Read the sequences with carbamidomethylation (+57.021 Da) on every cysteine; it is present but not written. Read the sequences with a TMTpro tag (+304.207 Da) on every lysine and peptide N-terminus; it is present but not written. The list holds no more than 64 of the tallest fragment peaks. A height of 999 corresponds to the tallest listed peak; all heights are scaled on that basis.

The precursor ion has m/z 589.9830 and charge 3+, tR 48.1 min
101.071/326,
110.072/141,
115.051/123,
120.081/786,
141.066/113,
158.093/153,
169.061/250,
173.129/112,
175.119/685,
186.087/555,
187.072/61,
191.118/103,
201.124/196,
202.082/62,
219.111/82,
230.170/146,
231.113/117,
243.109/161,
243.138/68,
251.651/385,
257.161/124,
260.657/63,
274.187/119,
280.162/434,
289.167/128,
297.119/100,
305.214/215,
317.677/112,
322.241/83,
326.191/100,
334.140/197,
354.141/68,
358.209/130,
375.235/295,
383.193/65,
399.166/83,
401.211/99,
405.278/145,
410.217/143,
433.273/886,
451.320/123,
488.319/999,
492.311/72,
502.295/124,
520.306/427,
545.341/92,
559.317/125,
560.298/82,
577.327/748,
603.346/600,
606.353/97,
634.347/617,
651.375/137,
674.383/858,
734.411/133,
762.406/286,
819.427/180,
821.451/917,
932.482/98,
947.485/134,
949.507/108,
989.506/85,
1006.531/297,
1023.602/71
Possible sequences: {"QSGGQGQFADITVR": "confident"}
Mods: only the fixed ones; Monoisotopic mass: 1766.9236 Da; Explained intensity: 80%; Bonds covered: 13 of 13; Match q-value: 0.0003; Precursor neutral mass: 1766.927 Da
Ions assigned: 175.12 -> y(1) | 274.19 -> y(2) | 375.24 -> y(3) | 488.32 -> y(4) | 603.35 -> y(5) | 674.38 -> y(6) | 821.45 -> y(7) | 949.51 -> y(8) | 1006.53 -> y(9) | 433.27 -> b(1) | 520.31 -> b(2) | 577.33 -> b(3) | 634.35 -> b(4) | 762.41 -> b(5) | 819.43 -> b(6) | 947.49 -> b(7) | 158.09 -> y(1)-NH3 | 257.16 -> y(2)-NH3 | 358.21 -> y(3)-NH3 | 932.48 -> y(8)-NH3 | 989.51 -> y(9)-NH3 | 502.30 -> b(2)-H2O | 559.32 -> b(3)-H2O | 560.30 -> b(3)-NH3 | 405.28 -> a(1) | 492.31 -> a(2) | 606.35 -> a(4) | 734.41 -> a(5) | 115.05 -> internal GG | 173.13 -> internal TV-CO | 186.09 -> internal GQ | 187.07 -> internal AD | 191.12 -> internal FA-CO | 201.12 -> internal TV | 202.08 -> internal SGG | 219.11 -> internal FA | 243.11 -> internal GGQ | 334.14 -> internal FAD | 101.07 -> imm(Q) | 120.08 -> imm(F) | 305.21 -> intact tag

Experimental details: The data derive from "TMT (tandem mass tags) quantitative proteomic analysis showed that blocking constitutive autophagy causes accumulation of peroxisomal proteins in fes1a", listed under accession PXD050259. The sample comes from Arabidopsis thaliana. Recorded for this sample: material: seedlings; medium: MS solid medium. Enzymatic digestion was performed using trypsin. Acquisition details: instrument Q Exactive HF, fragmentation HCD.